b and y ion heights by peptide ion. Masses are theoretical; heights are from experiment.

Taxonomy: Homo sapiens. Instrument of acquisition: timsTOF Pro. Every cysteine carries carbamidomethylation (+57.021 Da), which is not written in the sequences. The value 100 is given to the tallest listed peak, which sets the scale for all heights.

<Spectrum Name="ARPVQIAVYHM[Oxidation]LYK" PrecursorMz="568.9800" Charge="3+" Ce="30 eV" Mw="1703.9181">
<mz>228.146 276.666 310.176 325.198 333.208 354.181 368.727 418.261 423.260 424.267 435.713 485.247 499.793 520.765 552.325 568.322 570.296 641.337 641.840 665.409 690.871 698.382 707.354 736.446 739.397 779.914 835.515 870.418 969.486 998.578 1040.523 1135.637 1153.607</mz>
<ab>21.12 23.06 26.95 14.07 34.96 16.02 27.42 11.90 15.05 46.85 22.57 16.26 19.90 8.50 100.00 24.76 14.81 18.44 22.81 62.40 19.18 21.12 14.32 44.90 9.22 5.58 23.30 14.56 14.32 12.87 6.56 4.86 10.19</ab>
<annotation>"b2" "b5(2+)" "y2" "b3" "b6(2+)" "y5(2+)" "b7(2+)" "b8(2+)" "y3" "b4" "y6(2+)" "y7(2+)" "b9(2+)" "y8(2+)" "b5" "b10(2+)" "y4" "y10(2+)" "b11(2+)" "b6" "y11(2+)" "b12(2+)" "y5" "b7" "y12(2+)" "b13(2+)" "b8" "y6" "y7" "b9" "y8" "b10" "y9"</annotation>
</Spectrum>

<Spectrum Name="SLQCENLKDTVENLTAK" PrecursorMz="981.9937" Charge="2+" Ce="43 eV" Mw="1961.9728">
<mz>319.198 432.282 489.213 546.325 618.255 675.367 732.298 774.436 845.382 875.483 973.477 990.510 1088.504 1118.605 1189.552 1231.689 1288.620 1345.732 1417.663 1531.706 1634.805 1644.790</mz>
<ab>100.00 35.08 30.59 44.02 35.82 19.40 35.08 28.37 35.08 55.96 57.47 41.04 29.10 88.04 17.91 21.64 7.46 53.71 7.46 23.88 29.86 7.46</ab>
<annotation>"y3" "y4" "b4" "y5" "b5" "y6" "b6" "y7" "b7" "y8" "b8" "y9" "b9" "y10" "b10" "y11" "b11" "y12" "b12" "b13" "y14" "b14"</annotation>
</Spectrum>

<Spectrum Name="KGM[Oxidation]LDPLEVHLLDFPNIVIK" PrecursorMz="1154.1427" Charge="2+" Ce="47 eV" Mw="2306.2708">
<mz>359.265 446.243 561.270 683.445 830.513 900.450 945.540 999.518 1058.625 1136.577 1249.661 1308.767 1477.772</mz>
<ab>85.94 87.50 100.00 82.81 96.88 39.06 59.38 43.75 76.56 35.94 15.62 84.38 15.62</ab>
<annotation>"y3" "b4" "b5" "y6" "y7" "b8" "y8" "b9" "y9" "b10" "b11" "y11" "b13"</annotation>
</Spectrum>

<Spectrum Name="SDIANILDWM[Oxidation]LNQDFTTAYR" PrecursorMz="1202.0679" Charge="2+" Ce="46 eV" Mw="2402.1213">
<mz>316.150 338.182 387.187 409.219 501.230 510.267 611.315 614.314 727.398 758.383 842.425 873.410 1001.469 1028.505 1115.512 1175.540 1228.596 1288.624 1375.631 1402.667 1645.753 1676.737</mz>
<ab>16.55 77.25 50.34 55.86 100.00 71.04 73.78 98.63 33.79 28.96 35.18 66.21 30.35 17.93 17.24 32.42 15.17 32.42 26.90 6.90 24.13 27.59</ab>
<annotation>"b3" "y2" "b4" "y3" "b5" "y4" "y5" "b6" "b7" "y6" "b8" "y7" "y8" "b9" "y9" "b10" "y10" "b11" "y11" "b12" "b14" "y13"</annotation>
</Spectrum>

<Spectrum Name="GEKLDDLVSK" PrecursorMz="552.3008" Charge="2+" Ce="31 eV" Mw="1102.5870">
<mz>234.145 315.166 333.213 428.250 446.297 543.277 561.324 658.304 676.351 771.388 789.435 870.457 917.530 957.489</mz>
<ab>98.63 16.21 39.87 6.76 54.74 36.47 45.26 65.53 85.16 21.62 100.00 34.45 6.76 47.29</ab>
<annotation>"y2" "b3" "y3" "b4" "y4" "b5" "y5" "b6" "y6" "b7" "y7" "b8" "y8" "b9"</annotation>
</Spectrum>

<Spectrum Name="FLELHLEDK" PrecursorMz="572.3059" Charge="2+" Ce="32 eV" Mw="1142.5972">
<mz>261.160 262.140 391.182 504.266 640.345 641.325 753.429 754.409 882.472 883.452 996.536 997.499</mz>
<ab>100.00 46.92 50.63 74.07 72.85 67.92 62.94 75.29 13.57 28.39 58.01 55.57</ab>
<annotation>"b2" "y2" "y3" "y4" "b5" "y5" "b6" "y6" "b7" "y7" "y8" "b8"</annotation>
</Spectrum>